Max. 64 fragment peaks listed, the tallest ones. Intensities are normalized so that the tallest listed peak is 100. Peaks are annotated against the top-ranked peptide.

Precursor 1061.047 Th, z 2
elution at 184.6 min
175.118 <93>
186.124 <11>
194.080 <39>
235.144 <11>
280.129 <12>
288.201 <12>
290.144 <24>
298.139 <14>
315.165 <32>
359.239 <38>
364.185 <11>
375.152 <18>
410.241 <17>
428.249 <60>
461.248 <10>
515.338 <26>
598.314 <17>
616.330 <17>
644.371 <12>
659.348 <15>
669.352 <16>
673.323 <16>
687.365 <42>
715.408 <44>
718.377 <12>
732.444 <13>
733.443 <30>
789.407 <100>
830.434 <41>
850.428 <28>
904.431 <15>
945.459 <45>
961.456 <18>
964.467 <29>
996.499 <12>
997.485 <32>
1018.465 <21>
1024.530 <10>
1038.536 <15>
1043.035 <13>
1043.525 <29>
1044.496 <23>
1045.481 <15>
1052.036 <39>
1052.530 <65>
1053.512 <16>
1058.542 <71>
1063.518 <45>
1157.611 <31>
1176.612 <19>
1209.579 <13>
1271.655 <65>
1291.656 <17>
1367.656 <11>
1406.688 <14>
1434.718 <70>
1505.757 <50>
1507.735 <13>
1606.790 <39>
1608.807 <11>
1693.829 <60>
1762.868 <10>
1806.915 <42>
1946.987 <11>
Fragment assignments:
175.118,y1
288.201,y2
359.239,y3
715.408,y7
830.434,y8
945.459,y9
1058.542,y10
1157.611,y11
1271.655,y12
1434.718,y13
1505.757,y14
1693.829,y16
1806.915,y17
186.124,b1
315.165,b2
428.249,b3
616.330,b5
687.365,b6
850.428,b7
964.467,b8
1176.612,b10
1291.656,b11
1406.688,b12
298.139,b2-NH3
410.241,b3-H2O
598.314,b5-H2O
669.352,b6-H2O
1052.036,prec-H2O++
1052.530,prec-NH3++
First choice: [Carbamidomethyl]-KEISTAYNVLDDEAGVALR
Conf.: favoured, 75%
Lower-ranked matches: K[Carbamidomethyl]EISTAYNVLDDEAGVALR [outside chance, 15%]
Localization is not certain.
Observed mass: 2120.079 Da

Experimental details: Sample details: organism: Synechococcus; treatment: cyanophage infection. Proteolysis: trypsin. Fragmentation was carried out by HCD, with Q Exactive as the instrument.